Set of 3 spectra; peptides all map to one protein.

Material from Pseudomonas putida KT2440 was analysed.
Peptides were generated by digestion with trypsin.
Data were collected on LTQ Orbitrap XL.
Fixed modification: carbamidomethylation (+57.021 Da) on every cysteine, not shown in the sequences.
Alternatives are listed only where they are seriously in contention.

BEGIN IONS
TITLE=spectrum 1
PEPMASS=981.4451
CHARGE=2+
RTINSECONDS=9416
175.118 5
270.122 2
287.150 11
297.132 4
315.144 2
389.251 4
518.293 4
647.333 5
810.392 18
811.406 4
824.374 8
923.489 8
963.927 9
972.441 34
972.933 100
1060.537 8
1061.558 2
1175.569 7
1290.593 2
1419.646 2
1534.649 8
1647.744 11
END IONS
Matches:
1) QWLDEDDHLYEETLR - secure
Assigned peaks: 175.12 = y1; 287.15 = a2; 297.13 = b2-H2O; 315.14 = b2; 389.25 = y3; 518.29 = y4; 647.33 = y5; 810.39 = y6; 824.37 = y13++; 923.49 = y7; 972.44 = prec-H2O++; 972.93 = prec-NH3++; 1060.54 = y8; 1175.57 = y9; 1290.59 = y10; 1419.65 = y11; 1534.65 = y12; 1647.74 = y13

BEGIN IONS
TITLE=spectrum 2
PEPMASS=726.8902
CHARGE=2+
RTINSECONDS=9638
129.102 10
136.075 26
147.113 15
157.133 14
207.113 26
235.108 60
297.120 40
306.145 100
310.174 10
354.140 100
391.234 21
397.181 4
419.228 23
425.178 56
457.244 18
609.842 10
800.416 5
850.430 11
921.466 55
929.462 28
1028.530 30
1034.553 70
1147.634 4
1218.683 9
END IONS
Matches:
1) YAAIIADIKESMK - secure
Assigned peaks: 129.10 = y1-H2O; 136.08 = imm Y; 147.11 = y1; 207.11 = a2; 235.11 = b2; 306.15 = b3; 391.23 = a4; 419.23 = b4; 609.84 = y11++; 850.43 = y7; 921.47 = y8; 1034.55 = y9; 1147.63 = y10; 1218.68 = y11

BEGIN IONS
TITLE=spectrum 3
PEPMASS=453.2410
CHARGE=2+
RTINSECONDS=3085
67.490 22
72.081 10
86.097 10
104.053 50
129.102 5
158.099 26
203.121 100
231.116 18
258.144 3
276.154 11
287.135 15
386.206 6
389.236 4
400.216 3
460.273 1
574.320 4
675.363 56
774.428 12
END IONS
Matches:
1) MVTNAIEK - secure
Assigned peaks: 72.08 = imm V; 86.10 = imm L/I; 104.05 = imm M; 129.10 = y1-H2O; 203.12 = a2; 231.12 = b2; 258.14 = y2-H2O; 276.15 = y2; 287.14 = int. TNA; 389.24 = y3; 400.22 = int. TNAI; 460.27 = y4; 574.32 = y5; 675.36 = y6; 774.43 = y7

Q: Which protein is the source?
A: Protein translocase subunit SecA (secA, Q88N69).

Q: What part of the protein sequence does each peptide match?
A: YAAIIADIKESMK (435-447), MVTNAIEK (622-629), QWLDEDDHLYEETLR (722-736).

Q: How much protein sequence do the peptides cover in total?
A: They cover 36 of 911 residues (4%).